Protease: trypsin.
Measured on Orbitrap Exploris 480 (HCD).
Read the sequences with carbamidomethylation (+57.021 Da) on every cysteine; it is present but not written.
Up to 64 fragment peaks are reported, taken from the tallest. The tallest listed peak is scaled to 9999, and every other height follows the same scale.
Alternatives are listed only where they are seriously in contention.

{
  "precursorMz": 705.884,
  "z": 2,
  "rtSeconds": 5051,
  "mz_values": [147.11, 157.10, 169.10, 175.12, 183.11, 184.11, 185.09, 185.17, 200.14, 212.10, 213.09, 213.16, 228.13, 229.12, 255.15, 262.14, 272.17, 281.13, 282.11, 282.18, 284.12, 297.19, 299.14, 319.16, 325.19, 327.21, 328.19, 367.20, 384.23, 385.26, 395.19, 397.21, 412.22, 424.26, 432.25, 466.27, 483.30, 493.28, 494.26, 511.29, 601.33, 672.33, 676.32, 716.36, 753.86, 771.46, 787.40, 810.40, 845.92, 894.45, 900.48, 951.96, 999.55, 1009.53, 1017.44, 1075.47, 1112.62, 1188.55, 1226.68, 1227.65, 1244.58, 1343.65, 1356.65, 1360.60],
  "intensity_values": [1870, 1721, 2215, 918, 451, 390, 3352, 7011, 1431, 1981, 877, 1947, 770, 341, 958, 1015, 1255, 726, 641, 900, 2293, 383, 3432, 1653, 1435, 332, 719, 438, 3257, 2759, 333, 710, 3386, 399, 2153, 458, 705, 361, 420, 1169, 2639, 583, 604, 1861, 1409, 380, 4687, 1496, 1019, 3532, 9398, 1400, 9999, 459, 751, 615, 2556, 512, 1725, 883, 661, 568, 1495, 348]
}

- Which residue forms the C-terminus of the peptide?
  That is arginine (R).

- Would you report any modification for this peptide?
  No, there is none to report.

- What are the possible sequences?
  {"SPNIVLADTDLPR": 0.99}

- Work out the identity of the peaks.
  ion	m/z
a2	157.10
y1	175.12
internal PN-CO	184.11
b2	185.09
internal IV-CO	185.17
internal NI-CO	200.14
internal PN	212.10
internal IV	213.16
internal NI	228.13
internal DL	229.12
y2-NH3	255.15
y2	272.17
b3-H2O	281.13
b3-NH3	282.11
b3	299.14
internal PNI	325.19
internal NIV	327.21
a4	384.23
y3	385.26
b4-NH3	395.19
b4	412.22
internal PNIV	424.26
a5	483.30
b5-H2O	493.28
b5-NH3	494.26
b5	511.29
y5	601.33
y6	716.36
y7	787.40
y8	900.48
y9	999.55
y10	1112.62
y11	1226.68

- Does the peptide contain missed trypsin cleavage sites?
  Zero missed sites.

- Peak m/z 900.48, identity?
  The peak at m/z 900.48 is y8: the last 8 residues (LADTDLPR), charge 1+.

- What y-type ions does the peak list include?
  y1, y2, y3, y5, y6, y7, y8, y9, y10 and y11.

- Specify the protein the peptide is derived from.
  Mitochondrial aldehyde dehydrogenase (733015, Q1HPM7), residues 286 to 298.